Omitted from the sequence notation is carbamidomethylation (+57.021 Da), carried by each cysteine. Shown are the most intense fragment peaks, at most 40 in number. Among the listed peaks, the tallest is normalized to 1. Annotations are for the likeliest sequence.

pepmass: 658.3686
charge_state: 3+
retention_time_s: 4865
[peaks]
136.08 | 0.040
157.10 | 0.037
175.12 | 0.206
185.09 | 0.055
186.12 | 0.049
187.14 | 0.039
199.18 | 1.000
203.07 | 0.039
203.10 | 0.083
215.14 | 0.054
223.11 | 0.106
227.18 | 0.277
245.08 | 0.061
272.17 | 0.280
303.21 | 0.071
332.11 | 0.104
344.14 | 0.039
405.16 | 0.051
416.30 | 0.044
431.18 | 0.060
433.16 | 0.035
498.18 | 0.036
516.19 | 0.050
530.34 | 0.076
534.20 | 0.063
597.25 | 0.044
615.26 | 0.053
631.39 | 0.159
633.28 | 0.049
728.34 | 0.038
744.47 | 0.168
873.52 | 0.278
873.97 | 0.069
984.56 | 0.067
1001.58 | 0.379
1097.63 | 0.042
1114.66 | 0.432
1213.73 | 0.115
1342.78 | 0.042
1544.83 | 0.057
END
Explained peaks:
m/z 175.12: y1
m/z 185.09: internal TT-H2O
m/z 187.14: internal IT-CO
m/z 199.18: a2
m/z 203.07: internal SD
m/z 203.10: internal TT
m/z 215.14: internal IT
m/z 227.18: b2
m/z 245.08: internal DE
m/z 303.21: y2
m/z 332.11: internal SDE
m/z 344.14: internal DEV
m/z 405.16: internal TTSD
m/z 416.30: y3
m/z 431.18: internal SDEV
m/z 433.16: internal TSDE
m/z 530.34: y4
m/z 631.39: y5
m/z 744.47: y6
m/z 873.52: y7
m/z 873.97: y15^2
m/z 984.56: y8-NH3
m/z 1001.58: y8
m/z 1097.63: y9-NH3
m/z 1114.66: y9
m/z 1213.73: y10
m/z 1342.78: y11
m/z 1544.83: y13
Peptide call: IITTSDEVLQELTNLKR, probability 99%
Mods: none
Formula: C85H149N23O30
Theoretical neutral mass: 1972.0841 Da
Mass error: -0.1 ppm
Matched intensity: 83%
Backbone bonds with an ion: 13 of 16
Neutral mass: 1972.084 Da

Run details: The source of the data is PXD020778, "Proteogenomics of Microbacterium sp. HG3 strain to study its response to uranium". The sample was taken from Microbacterium sp. Peptides were generated by digestion with trypsin. Run on Q Exactive HF.